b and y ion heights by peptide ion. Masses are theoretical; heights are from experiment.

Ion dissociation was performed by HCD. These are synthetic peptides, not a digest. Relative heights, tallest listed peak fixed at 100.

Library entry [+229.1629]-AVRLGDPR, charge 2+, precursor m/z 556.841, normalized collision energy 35
175.119 25 y1
272.172 100 y2
301.207 3 b1
400.276 2 b2
421.258 4 b6²⁺
726.482 2 b5
841.509 69 b6

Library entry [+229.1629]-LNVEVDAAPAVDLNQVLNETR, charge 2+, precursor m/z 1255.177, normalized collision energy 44
175.119 33 y1
276.167 31 y2
343.254 60 b1
405.209 4 y3
457.297 100 b2
519.252 7 y4
556.366 33 b3
632.336 8 y5
685.408 66 b4
731.405 6 y6
784.477 14 b5
859.463 5 y7
899.504 71 b6
970.541 24 b7
973.506 6 y8
1041.578 27 b8
1086.590 46 y9
1201.617 4 y10
1468.775 11 y13
1539.812 3 y14
1610.850 11 y15
1725.877 2 y16

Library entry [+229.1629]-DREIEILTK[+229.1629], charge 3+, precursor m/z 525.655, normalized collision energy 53
251.153 76 b2²⁺
315.674 75 b3²⁺
345.197 57 b1
372.216 19 b4²⁺
376.276 81 y1
436.737 100 b5²⁺
477.323 90 y2
493.279 9 b6²⁺
501.298 21 b2
549.821 3 b7²⁺
590.407 37 y3
615.885 1 y8²⁺
630.341 18 b3
703.492 4 y4
743.425 7 b4
872.468 40 b5
985.552 6 b6

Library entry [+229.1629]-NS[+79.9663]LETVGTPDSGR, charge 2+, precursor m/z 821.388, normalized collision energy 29
175.119 15 y1
232.140 4 y2
319.172 100 y3
344.213 24 b1
434.199 1 y4
511.211 10 b2
531.252 24 y5
624.296 1 b3
632.300 5 y6
689.321 21 y7
753.338 12 b4
788.390 9 y8
854.386 2 b5
889.437 17 y9
953.454 3 b6
1010.476 2 b7
1018.480 10 y10
1131.564 13 y11
1298.562 2 y12
1323.603 4 b10

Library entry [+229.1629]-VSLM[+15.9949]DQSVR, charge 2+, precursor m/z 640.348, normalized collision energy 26
175.119 23 y1
274.187 2 y2
329.239 26 b1
361.219 2 y3
416.271 5 b2
489.278 100 y4
529.355 7 b3
604.305 3 y5
676.390 6 b4
751.340 3 y6
791.417 58 b5
864.424 2 y7
919.476 5 b6
951.456 20 y8
1006.508 5 b7
1105.576 10 b8

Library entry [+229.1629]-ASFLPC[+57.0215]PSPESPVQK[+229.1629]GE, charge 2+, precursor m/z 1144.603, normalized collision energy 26
301.207 6 b1
388.239 5 b2
535.308 20 b3
562.340 6 y3
648.392 100 b4
690.398 6 y4
692.370 4 y11²⁺
745.445 2 b5
772.385 1 y12²⁺
820.911 18 y13²⁺
877.453 8 y14²⁺
886.520 9 y6
905.475 18 b6
950.987 1 y15²⁺
973.552 9 y7
994.503 2 y16²⁺
1042.566 17 b15²⁺
1071.077 5 b16²⁺
1089.560 9 b8
1199.647 10 y9
1383.732 11 y11
1402.687 3 b11
1640.815 17 y13
1753.899 1 y14

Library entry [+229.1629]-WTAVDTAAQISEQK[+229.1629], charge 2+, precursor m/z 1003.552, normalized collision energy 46
376.276 55 y1
416.250 100 b1
504.334 28 y2
517.297 93 b2
588.334 77 b3
633.377 10 y3
687.403 29 b4
720.409 23 y4
802.430 67 b5
833.493 8 y5
903.477 18 b6
974.514 17 b7
1045.552 8 b8
1173.610 3 b9

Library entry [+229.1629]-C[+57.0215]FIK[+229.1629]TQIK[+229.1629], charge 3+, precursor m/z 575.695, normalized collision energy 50
376.276 47 y1
390.201 100 b1
489.360 21 y2
504.309 6 b4²⁺
537.269 68 b2
538.366 1 y5²⁺
554.833 3 b5²⁺
617.418 10 y3
618.862 2 b6²⁺
650.353 33 b3
718.466 16 y4

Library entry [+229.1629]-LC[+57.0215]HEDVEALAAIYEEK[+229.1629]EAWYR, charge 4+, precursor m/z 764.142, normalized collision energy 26
320.676 9 b3²⁺
385.197 22 b4²⁺
442.710 48 b5²⁺
492.245 35 b6²⁺
556.766 57 b7²⁺
592.284 100 b8²⁺
605.825 4 y7²⁺
640.344 9 b3
648.826 35 b9²⁺
670.346 9 y8²⁺
684.345 35 b10²⁺
719.864 17 b11²⁺
751.878 30 y9²⁺
776.406 4 b12²⁺
808.420 30 y10²⁺
843.938 52 y11²⁺
879.457 61 y12²⁺
935.999 30 y13²⁺
971.517 22 y14²⁺
1036.039 22 y15²⁺
1085.573 4 y16²⁺
1143.086 9 y17²⁺

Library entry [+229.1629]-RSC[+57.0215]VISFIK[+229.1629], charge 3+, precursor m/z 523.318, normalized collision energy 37
193.639 4 b1²⁺
237.155 3 b2²⁺
245.184 3 y2²⁺
317.171 37 b3²⁺
366.705 31 b4²⁺
376.276 100 y1
386.271 2 b1
423.247 27 b5²⁺
466.763 38 b6²⁺
473.303 11 b2
489.360 73 y2
540.297 17 b7²⁺
596.839 4 b8²⁺
633.334 6 b3
636.428 42 y3
723.460 86 y4
732.402 18 b4
836.544 13 y5
845.486 8 b5
932.518 13 b6
935.613 3 y6
1079.587 10 b7

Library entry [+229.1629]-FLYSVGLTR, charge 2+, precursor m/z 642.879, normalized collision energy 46
175.119 96 y1
276.167 15 y2
377.239 100 b1
389.251 6 y3
446.272 15 y4
490.323 77 b2
545.341 10 y5
632.373 14 y6
653.386 61 b3
740.418 66 b4
795.436 14 y7
839.486 10 b5
896.508 25 b6
908.520 12 y8

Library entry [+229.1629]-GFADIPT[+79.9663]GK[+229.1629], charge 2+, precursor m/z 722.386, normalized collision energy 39
287.192 10 b1
376.276 10 y1
433.297 16 y2
434.260 10 b2
505.297 8 b3
620.324 100 b4
733.408 21 b5
830.461 1 b6